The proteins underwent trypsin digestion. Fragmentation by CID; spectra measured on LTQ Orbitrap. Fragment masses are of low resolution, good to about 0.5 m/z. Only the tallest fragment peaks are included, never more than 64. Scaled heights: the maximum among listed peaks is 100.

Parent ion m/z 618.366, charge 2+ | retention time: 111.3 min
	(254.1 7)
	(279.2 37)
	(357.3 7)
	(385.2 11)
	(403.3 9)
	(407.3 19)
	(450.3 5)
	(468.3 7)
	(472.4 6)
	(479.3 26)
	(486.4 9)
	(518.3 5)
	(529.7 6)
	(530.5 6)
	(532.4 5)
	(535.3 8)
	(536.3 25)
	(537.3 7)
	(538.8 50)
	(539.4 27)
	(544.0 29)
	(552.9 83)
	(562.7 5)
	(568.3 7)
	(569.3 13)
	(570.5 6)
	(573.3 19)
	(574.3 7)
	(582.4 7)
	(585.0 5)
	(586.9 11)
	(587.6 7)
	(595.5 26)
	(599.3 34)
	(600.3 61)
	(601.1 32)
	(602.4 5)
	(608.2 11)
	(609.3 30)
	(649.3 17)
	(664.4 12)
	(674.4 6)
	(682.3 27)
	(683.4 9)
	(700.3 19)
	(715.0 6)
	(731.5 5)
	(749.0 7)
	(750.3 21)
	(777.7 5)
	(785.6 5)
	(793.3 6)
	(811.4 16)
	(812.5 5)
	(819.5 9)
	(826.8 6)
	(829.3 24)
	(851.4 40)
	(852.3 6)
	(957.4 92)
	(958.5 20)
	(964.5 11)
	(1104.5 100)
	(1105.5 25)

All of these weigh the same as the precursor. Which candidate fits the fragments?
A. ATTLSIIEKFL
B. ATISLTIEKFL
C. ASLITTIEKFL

C fits best.

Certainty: 0.99
Peak assignments: 254.1 [b3-H2O], 279.2 [y2], 357.3 [a4], 385.2 [b4], 407.3 [y3], 468.3 [b5-H2O], 479.3 [b9++], 486.4 [b5], 518.3 [y4-H2O], 536.3 [y4], 537.3 [y4 isotope], 539.4 [y9++], 552.9 [b10++], 569.3 [b6-H2O], 570.5 [b6-H2O isotope], 609.3 [prec-H2O++], 649.3 [y5], 682.3 [b7-H2O], 683.4 [b7-H2O isotope], 700.3 [b7], 750.3 [y6], 811.4 [b8-H2O], 812.5 [b8-H2O isotope], 829.3 [b8], 851.4 [y7], 852.3 [y7 isotope], 957.4 [b9], 958.5 [b9 isotope], 964.5 [y8], 1104.5 [b10], 1105.5 [b10 isotope]